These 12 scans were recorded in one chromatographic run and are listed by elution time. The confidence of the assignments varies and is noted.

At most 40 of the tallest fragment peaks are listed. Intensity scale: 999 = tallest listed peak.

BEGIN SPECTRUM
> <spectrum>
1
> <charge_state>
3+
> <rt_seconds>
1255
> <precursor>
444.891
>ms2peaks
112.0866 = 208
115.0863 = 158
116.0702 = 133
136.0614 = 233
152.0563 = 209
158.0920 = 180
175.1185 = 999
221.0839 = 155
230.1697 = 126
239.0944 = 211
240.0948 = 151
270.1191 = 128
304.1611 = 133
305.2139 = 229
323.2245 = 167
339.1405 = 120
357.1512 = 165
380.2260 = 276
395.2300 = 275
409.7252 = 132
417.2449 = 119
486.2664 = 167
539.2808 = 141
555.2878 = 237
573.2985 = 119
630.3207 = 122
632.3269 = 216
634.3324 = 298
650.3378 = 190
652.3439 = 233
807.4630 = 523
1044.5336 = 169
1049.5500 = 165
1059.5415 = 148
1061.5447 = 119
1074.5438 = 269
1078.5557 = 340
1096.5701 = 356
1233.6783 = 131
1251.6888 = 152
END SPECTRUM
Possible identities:
1. [TMTpro]-SNRSS[Phospho]IER, 90%
2. [TMTpro]-SNRS[Phospho]SIER, 5%
The fragments leave the site open.
Fragment matches for the first candidate: 112.09: imm. R-NH3, 158.09: y1-NH3+, 175.12: y1+, 304.16: y2+, 305.21: tag ion, 409.73: b5-H3PO4++, 417.24: y3+, 486.27: y4-H3PO4+, 573.30: y5-H3PO4+

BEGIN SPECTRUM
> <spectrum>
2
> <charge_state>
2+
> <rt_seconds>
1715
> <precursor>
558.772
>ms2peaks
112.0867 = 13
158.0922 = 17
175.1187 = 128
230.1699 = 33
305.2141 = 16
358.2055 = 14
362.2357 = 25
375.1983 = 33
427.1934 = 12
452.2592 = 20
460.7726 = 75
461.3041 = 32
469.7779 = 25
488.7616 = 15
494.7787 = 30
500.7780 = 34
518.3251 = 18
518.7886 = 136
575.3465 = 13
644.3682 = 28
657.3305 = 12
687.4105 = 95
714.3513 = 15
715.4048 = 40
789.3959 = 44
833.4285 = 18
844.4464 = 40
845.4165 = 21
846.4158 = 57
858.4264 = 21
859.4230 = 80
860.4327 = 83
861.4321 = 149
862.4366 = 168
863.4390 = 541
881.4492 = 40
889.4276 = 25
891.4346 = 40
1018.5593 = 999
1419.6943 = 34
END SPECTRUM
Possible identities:
1. [TMTpro]-GVGGS[Phospho]AER, 90%
Fragment matches: 112.09: imm. R-NH3, 158.09: y1-NH3+, 175.12: y1+, 305.21: tag ion, 362.24: b1+, 375.20: y3+, 461.30: b2+, 518.33: b3+, 575.35: b4+, 644.37: b5-H3PO4+, 657.33: y7-H3PO4+, 715.40: b6-H3PO4+, 844.45: b7-H3PO4+

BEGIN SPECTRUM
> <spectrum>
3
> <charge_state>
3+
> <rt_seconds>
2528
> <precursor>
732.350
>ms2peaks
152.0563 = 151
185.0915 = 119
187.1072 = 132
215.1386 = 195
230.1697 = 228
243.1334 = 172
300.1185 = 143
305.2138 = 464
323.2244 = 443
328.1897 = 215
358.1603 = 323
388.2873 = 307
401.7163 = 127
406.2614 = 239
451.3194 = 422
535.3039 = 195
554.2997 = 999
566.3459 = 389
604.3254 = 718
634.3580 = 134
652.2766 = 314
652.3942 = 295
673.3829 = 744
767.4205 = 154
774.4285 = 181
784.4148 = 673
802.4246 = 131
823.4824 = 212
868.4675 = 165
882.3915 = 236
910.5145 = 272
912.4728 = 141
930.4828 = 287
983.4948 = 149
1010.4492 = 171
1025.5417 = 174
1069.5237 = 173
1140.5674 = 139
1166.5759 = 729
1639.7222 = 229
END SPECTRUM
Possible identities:
1. [TMTpro]-TES[Phospho]PTQPSDTDK[TMTpro]NS, 99%
Fragment matches: 300.12: int. PSD, 305.21: tag ion, 406.26: b1+, 535.30: b2+, 604.33: b3-H3PO4+, 652.39: y3+, 767.42: y4+, 802.42: b5-H3PO4+, 868.47: y5+, 882.39: b5-H2O+, 930.48: b6-H3PO4+, 983.49: y6+, 1010.45: b6-H2O+

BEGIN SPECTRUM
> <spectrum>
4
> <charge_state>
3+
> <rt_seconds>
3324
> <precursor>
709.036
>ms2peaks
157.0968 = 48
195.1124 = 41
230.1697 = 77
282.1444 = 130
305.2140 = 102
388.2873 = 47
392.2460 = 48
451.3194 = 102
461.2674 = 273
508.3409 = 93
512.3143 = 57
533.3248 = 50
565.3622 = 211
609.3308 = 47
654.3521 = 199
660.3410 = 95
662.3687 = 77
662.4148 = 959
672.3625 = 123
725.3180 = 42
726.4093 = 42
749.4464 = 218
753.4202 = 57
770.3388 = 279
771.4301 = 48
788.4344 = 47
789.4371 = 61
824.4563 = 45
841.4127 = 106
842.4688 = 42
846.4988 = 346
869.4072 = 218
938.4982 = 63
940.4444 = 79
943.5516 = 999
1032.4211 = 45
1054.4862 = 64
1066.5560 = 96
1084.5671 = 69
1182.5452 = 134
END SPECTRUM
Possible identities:
1. [TMTpro]-SS[Phospho]PNVANQPPSPGGK[TMTpro], 99%
Fragment matches: 195.11: int. PP, 282.14: int. PPS, 305.21: tag ion, 392.25: b1+, 451.32: y1+, 461.27: b2-H3PO4+, 508.34: y2+, 565.36: y3+, 662.41: y4+, 672.36: b4-H3PO4+, 749.45: y5+, 770.34: b4+, 771.43: b5-H3PO4+, 841.41: a5+, 842.47: b6-H3PO4+, 846.50: y6+, 869.41: b5+, 940.44: b6+, 943.55: y7+, 1054.49: b7+, 1084.57: b8-H3PO4+, 1182.55: b8+

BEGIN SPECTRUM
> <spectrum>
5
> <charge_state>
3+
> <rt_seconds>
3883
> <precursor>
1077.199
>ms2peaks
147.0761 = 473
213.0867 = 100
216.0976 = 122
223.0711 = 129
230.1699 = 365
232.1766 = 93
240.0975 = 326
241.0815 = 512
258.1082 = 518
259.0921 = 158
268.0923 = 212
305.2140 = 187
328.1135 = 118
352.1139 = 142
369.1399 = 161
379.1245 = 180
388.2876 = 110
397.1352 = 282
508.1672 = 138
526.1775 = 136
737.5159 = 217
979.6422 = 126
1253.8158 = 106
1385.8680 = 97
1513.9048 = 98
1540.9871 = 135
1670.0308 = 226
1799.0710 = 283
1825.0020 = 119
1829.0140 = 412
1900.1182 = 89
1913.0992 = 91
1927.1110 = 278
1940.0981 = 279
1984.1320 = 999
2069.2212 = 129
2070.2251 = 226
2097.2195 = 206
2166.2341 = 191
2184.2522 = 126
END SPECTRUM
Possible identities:
1. [TMTpro]-K[TMTpro]LEK[TMTpro]EEEEGISQESS[Phospho]EEEQ, 30%
2. [TMTpro]-K[TMTpro]LEK[TMTpro]EEEEGISQES[Phospho]SEEEQ, 30%
3. [TMTpro]-K[TMTpro]LEK[TMTpro]EEEEGIS[Phospho]QESSEEEQ, 30%
The fragments leave the site open.
Fragment matches for the first candidate: 147.08: y1+, 258.11: y2-H2O+, 259.09: y2-NH3+, 305.21: tag ion, 737.52: b1+, 979.64: b3+, 1540.99: b5+, 1670.03: b6+, 1799.07: b7+

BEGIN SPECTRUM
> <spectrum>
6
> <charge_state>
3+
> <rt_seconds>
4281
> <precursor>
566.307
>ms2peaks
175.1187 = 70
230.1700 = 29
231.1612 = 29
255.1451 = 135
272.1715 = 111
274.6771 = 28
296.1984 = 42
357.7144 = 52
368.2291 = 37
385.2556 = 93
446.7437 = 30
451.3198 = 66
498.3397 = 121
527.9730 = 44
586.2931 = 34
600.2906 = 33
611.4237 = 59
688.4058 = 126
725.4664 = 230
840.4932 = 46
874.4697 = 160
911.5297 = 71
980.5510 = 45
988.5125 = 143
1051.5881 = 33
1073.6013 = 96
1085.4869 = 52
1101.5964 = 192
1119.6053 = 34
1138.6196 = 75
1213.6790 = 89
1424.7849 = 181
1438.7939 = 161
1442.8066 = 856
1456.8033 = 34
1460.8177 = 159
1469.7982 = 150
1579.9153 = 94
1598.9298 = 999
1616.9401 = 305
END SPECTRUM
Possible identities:
1. [TMTpro]-RSAS[Phospho]ADNLILPR, 98%
Fragment matches: 175.12: y1+, 231.16: b1++, 255.15: y2-NH3+, 272.17: y2+, 274.68: b2++, 368.23: y3-NH3+, 385.26: y3+, 498.34: y4+, 600.29: b8++, 611.42: y5+, 688.41: b4-H3PO4+, 725.47: y6+, 840.49: y7+, 874.47: b6-H3PO4+, 911.53: y8+, 980.55: y9-H3PO4+, 988.51: b7-H3PO4+, 1051.59: y10-H3PO4+, 1101.60: b8-H3PO4+, 1138.62: y11-H3PO4+

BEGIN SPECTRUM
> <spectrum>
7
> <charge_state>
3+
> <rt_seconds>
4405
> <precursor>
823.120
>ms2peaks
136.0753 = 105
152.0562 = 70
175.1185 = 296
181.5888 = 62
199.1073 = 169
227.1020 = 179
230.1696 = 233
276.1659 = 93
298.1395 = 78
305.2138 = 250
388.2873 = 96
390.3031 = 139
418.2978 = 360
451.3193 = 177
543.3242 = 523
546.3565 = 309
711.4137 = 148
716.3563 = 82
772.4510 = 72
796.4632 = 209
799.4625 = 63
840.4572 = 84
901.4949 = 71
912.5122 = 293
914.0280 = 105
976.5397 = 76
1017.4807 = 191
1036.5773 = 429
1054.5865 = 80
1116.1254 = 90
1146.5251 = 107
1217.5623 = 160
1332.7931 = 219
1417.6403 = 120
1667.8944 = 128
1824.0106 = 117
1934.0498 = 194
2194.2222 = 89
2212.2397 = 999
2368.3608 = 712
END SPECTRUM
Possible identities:
1. [TMTpro]-IQPEEK[TMTpro]PVEVS[Phospho]PAVTR, 99%
Fragment matches: 175.12: y1+, 276.17: y2+, 305.21: tag ion, 390.30: a1+, 418.30: b1+, 543.32: y5+, 546.36: b2+, 711.41: y7-H3PO4+, 772.45: b4+, 799.46: y12-H3PO4++, 840.46: y8-H3PO4+, 901.49: b5+, 912.51: y14-H3PO4++, 914.03: b11-H3PO4++, 976.54: y15-H3PO4++, 1036.58: y10-H3PO4+, 1824.01: y14-H3PO4+

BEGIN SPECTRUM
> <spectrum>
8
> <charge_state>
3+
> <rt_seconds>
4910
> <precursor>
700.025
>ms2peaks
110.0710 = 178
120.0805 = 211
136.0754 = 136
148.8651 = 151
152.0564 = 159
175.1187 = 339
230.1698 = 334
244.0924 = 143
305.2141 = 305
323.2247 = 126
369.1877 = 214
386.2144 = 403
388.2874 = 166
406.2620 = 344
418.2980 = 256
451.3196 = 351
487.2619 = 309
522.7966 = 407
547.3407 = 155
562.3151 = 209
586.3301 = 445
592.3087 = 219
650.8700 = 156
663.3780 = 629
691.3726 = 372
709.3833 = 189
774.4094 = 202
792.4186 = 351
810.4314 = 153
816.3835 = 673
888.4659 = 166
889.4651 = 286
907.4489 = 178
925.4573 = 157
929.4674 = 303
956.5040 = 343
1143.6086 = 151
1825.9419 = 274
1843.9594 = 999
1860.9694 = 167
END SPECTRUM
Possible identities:
1. [TMTpro]-LEFFDHK[TMTpro]GS[Phospho]SSR, 35%
2. [TMTpro]-LEFFDHK[TMTpro]GSSS[Phospho]R, 30%
3. [TMTpro]-LEFFDHK[TMTpro]GSS[Phospho]SR, 25%
The fragments leave the site open.
Fragment matches for the first candidate: 110.07: imm. H, 120.08: imm. F, 175.12: y1+, 305.21: tag ion, 418.30: b1+, 522.80: y7-H3PO4++, 547.34: b2+, 956.50: b5+, 1825.94: b11-H3PO4+

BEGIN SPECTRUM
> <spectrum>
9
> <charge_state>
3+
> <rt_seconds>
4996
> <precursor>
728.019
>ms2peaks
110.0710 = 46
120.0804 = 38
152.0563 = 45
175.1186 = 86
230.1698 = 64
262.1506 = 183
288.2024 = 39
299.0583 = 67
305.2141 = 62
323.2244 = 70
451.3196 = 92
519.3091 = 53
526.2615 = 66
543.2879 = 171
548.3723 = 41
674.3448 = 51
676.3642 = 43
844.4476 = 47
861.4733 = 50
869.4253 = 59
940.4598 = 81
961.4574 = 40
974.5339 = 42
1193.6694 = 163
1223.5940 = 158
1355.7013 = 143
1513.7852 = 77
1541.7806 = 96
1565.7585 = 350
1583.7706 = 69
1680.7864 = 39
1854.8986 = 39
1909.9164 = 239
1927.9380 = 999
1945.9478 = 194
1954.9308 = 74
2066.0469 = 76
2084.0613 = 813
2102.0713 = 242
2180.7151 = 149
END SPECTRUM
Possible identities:
1. [TMTpro]-VDGERPWAAS[Phospho]WPPSSR, 99%
Fragment matches: 175.12: y1+, 262.15: y2+, 305.21: tag ion, 519.31: b2+, 526.26: y5-NH3+, 543.29: y5+, 844.45: b5-NH3+, 861.47: b5+, 869.43: y8-H3PO4+, 940.46: y9-H3PO4+, 1223.59: y11-H3PO4+, 1355.70: b10-H3PO4+, 1541.78: b11-H3PO4+, 1565.76: y14-H3PO4+, 1680.79: y15-H3PO4+

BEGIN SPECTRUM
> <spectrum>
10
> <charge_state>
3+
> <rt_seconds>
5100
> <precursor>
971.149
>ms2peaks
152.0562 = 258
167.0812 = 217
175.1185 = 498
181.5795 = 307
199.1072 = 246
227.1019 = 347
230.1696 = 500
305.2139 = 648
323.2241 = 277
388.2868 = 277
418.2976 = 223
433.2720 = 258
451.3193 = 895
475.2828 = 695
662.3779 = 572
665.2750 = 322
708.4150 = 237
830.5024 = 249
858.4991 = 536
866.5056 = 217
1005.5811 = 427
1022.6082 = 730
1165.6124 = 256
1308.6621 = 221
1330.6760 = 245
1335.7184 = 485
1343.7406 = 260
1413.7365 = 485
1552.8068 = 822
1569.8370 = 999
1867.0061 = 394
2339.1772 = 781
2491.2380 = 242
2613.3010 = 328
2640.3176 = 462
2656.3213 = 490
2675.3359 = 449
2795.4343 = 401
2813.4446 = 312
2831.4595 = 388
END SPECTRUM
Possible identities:
1. [TMTpro]-TS[Phospho]PC[Carbamidomethyl]QSPTVPEYSAPSLPIRPSR, 70%
2. [TMTpro]-T[Phospho]SPC[Carbamidomethyl]QSPTVPEYSAPSLPIRPSR, 10%
3. [TMTpro]-TSPC[Carbamidomethyl]QS[Phospho]PTVPEYSAPSLPIRPSR, 10%
The fragments leave the site open.
Fragment matches for the first candidate: 175.12: y1+, 305.21: tag ion, 475.28: b2-H3PO4+, 708.42: y6-NH3+, 1005.58: y9-NH3+, 1022.61: y9+, 1343.74: y12+, 1552.81: y14-NH3+, 1569.84: y14+, 1867.01: y17+, 2339.18: y21+

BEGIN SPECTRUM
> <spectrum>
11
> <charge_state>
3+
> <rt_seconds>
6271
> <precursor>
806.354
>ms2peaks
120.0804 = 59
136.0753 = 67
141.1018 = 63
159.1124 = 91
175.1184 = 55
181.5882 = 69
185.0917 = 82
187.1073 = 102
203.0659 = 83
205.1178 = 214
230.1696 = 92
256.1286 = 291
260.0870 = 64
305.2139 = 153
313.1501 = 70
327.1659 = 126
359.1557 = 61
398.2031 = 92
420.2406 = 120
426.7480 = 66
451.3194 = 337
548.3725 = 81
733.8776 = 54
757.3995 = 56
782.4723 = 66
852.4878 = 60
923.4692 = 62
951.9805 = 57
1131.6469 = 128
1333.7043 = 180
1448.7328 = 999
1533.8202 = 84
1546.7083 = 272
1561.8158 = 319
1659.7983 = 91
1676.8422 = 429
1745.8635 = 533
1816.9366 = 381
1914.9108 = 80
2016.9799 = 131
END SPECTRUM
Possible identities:
1. [TMTpro]-DLYRPLS[Phospho]SDDLDS[Phospho]VGDSV, 55%
2. [TMTpro]-DLYRPLSS[Phospho]DDLDS[Phospho]VGDSV, 30%
The fragments leave the site open.
Fragment matches for the first candidate: 136.08: imm. Y, 187.11: y2-H2O+, 203.07: int. SD, 205.12: y2+, 260.09: int. GDS, 305.21: tag ion, 359.16: y4-H2O+, 420.24: b1+, 426.75: b4++, 852.49: b4+, 1131.65: b7-H3PO4+, 1333.70: b9-H3PO4+, 1448.73: b10-H3PO4+, 1546.71: b10+, 1561.82: b11-H3PO4+, 1659.80: b11+, 1676.84: b12-H3PO4+

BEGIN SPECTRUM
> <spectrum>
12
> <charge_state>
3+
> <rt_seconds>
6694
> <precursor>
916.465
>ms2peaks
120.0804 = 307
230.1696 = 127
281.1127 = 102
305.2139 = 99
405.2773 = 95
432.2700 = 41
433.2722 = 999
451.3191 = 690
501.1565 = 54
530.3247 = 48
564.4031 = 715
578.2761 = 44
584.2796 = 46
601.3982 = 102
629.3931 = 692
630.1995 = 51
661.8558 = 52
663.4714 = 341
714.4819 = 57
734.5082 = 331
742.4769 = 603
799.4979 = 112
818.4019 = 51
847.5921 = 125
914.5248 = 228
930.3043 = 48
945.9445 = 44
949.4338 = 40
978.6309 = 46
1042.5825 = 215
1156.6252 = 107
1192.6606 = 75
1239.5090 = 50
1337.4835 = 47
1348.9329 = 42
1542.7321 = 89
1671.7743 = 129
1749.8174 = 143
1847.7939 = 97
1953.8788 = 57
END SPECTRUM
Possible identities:
1. [TMTpro]-QPVIGDQNSDS[Phospho]DEMLAVLK[TMTpro], 50%
2. [TMTpro]-QPVIGDQNS[Phospho]DSDEMLAVLK[TMTpro], 45%
The fragments leave the site open.
Fragment matches for the first candidate: 305.21: tag ion, 405.28: a1+, 433.27: b1+, 451.32: y1+, 530.32: b2+, 564.40: y2+, 601.40: a3+, 629.39: b3+, 663.47: y3+, 714.48: a4+, 734.51: y4+, 742.48: b4+, 799.50: b5+, 847.59: y5+, 914.52: b6+, 978.63: y6+, 1042.58: b7+, 1156.63: b8+, 1542.73: b12-H3PO4+, 1671.77: b13-H3PO4+

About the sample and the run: Origin (species): Mus musculus. Sample details: material: chondrocytes; extract: phosphopeptide enriched (Fe-NTA); fraction: 08. Digestion of the proteins employed trypsin. The peptides were measured on Orbitrap Fusion Lumos.